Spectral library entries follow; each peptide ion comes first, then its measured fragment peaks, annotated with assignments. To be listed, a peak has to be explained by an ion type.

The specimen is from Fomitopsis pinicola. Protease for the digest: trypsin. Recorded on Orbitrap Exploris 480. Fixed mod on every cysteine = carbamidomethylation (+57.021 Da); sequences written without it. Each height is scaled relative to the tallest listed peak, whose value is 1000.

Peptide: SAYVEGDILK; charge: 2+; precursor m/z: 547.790
<pre>
129.102 = 367 = y1-H2O
131.081 = 381 = a2
136.076 = 1000 = immonium Y
147.113 = 152 = y1
159.077 = 207 = b2
260.196 = 103 = y2
545.334 = 93 = y5
674.368 = 317 = y6
773.442 = 317 = y7
</pre>
Confidence: 0.99

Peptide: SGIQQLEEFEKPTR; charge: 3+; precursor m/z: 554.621
<pre>
120.081 = 1000 = immonium F
175.119 = 416 = y1
373.220 = 587 = y3
501.314 = 231 = y4
638.840 = 248 = y10++
693.852 = 601 = b12++
694.354 = 787 = y11-NH3++
777.424 = 294 = y6
906.467 = 391 = y7
1035.512 = 475 = y8
</pre>
Confidence: 0.99